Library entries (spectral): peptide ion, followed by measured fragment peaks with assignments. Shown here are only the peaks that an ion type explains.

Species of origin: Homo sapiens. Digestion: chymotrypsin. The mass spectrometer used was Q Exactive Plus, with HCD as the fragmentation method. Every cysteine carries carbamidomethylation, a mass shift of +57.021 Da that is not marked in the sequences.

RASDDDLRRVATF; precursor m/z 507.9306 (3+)
431.7657: 999 (y7²⁺)
660.2577: 455 (b6)
120.0808: 125 (immonium F)
166.0859: 100 (y1)
545.2292: 94 (b5)
489.2807: 86 (y8²⁺)
546.7935: 77 (y9²⁺)
643.2294: 46 (b6-NH3)
619.8114: 45 (b11-NH3²⁺)
267.1331: 38 (y2)
670.3373: 36 (b12-NH3²⁺)
584.2923: 30 (b10-NH3²⁺)
683.3408: 25 (y12²⁺)
Confidence: 99%

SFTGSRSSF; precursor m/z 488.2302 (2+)
207.1125: 999 (a2)
741.3511: 775 (y7)
640.3043: 330 (y6)
120.0809: 323 (immonium F)
235.1074: 195 (b2)
435.7079: 83 (y8-H2O²⁺)
166.0861: 75 (y1)
479.2243: 74 (prec-H2O²⁺)
583.2836: 63 (y5)
362.1745: 54 (b7²⁺)
723.3409: 48 (b7)
336.1545: 25 (b3)
371.1804: 25 (y7²⁺)
249.1239: 21 (internal FT)
131.0812: 21 (internal TG-CO)
402.2102: 19 (internal TGSR)
159.0761: 19 (internal TG)
810.3729: 19 (b8)
496.2491: 18 (y4)
353.1700: 17 (b7-H2O²⁺)
253.1187: 16 (y2)
405.6901: 15 (b8²⁺)
622.2938: 14 (y6-H2O)
396.6872: 13 (b8-H2O²⁺)
221.1288: 13 (internal FT-CO)
888.4206: 10 (y8)
Confidence: 99%